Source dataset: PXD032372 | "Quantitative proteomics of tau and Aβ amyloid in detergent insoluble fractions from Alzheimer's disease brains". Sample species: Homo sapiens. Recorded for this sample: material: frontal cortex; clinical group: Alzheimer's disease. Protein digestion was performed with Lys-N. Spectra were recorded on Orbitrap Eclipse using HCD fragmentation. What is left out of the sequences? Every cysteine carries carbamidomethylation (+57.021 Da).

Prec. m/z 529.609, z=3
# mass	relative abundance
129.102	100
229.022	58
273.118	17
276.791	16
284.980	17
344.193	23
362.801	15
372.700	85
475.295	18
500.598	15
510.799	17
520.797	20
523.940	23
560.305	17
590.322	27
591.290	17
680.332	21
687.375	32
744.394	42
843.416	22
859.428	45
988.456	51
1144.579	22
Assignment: KVSQGVEDGPDTKRA (prob. 99%)
Elemental formula: C65H111N21O25
Monoisotopic mass: 1585.8060 Da
Matched intensity: 59%
Bonds covered: 8 of 14
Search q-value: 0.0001
Protein match: SUMO-activating enzyme subunit 1 (SAE1, Q9UBE0)
Organism: Homo sapiens
Neutral mass: 1585.805 Da
Residues the ladder does not order: K1-V2, S3-Q4, G5-V6, T12-A15
Annotated peaks:
475.295,y(4)
590.322,y(5)
687.375,y(6)
344.193,y(6)^2
744.394,y(7)
372.700,y(7)^2
859.428,y(8)
988.456,y(9)
1144.579,y(11)
680.332,y(13)^2
843.416,b(8)
523.940,precursor-NH3^3
273.118,int. SQG